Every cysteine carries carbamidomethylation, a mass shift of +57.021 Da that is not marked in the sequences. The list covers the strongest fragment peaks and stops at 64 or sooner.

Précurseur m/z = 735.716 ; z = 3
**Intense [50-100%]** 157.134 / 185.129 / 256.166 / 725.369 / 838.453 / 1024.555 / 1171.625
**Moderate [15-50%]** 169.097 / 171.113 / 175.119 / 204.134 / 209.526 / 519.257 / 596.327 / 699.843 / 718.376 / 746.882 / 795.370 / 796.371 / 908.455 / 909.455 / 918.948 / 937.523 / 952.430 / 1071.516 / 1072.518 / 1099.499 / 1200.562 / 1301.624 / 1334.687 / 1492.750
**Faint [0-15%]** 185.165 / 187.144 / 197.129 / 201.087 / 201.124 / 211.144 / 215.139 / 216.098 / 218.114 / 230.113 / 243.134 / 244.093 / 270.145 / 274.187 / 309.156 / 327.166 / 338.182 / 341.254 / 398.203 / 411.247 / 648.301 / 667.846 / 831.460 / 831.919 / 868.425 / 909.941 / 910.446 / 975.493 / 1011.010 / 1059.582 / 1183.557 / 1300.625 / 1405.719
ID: LAALTNESAYFSVLEGQHVR - very strong, 99%
Formula: C98H153N27O31
Theoretical neutral mass: 2204.1226 Da
Explained intensity: 57%
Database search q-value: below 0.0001
Protein match: IclR family transcriptional regulator (H16_B0412, Q0K463)
Location: 93-112
Order not shown by the fragments: L1-A2, N6-E7, G16-Q17
Matched peaks:
- 175.119: y1
- 274.187: y2
- 411.247: y3
- 596.327: y5
- 725.369: y6
- 838.453: y7
- 937.523: y8
- 1024.555: y9
- 1171.625: y10
- 1334.687: y11
- 667.846: y11++
- 1405.719: y12
- 1492.750: y13
- 746.882: y13++
- 868.425: y15++
- 918.948: y16++
- 975.493: y17++
- 1011.010: y18++
- 185.129: b2
- 256.166: b3
- 909.941: y16-H2O++
- 157.134: a2
- 187.144: int. LT-CO
- 197.129: int. LT-H2O
- 215.139: int. LT
- 216.098: int. TN
- 243.134: int. LE
- 244.093: int. NE
- 910.446: y16-H2O++ isotope
Likely also present: APTQYIFEWEGK (2+), giving b2 169.097, y2 204.134, b3 270.145, b4 398.203, y4 519.257, y5 648.301, y6 795.370, y7 908.455, y8 1071.516, y10 1300.625

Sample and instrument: Organism(s): Cupriavidus necator H16. Sample details: strain: H16 (DSM 428); genome: GCA_000009285.2; material: whole cells; setting: chemostat steady state; medium: minimal medium, ammonium limitation (fructose carbon source); dilution rate: 0.25 per hour. Enzyme used for proteolysis: trypsin. The peptide ions were fragmented by HCD; the mass spectrometer was Q Exactive HF.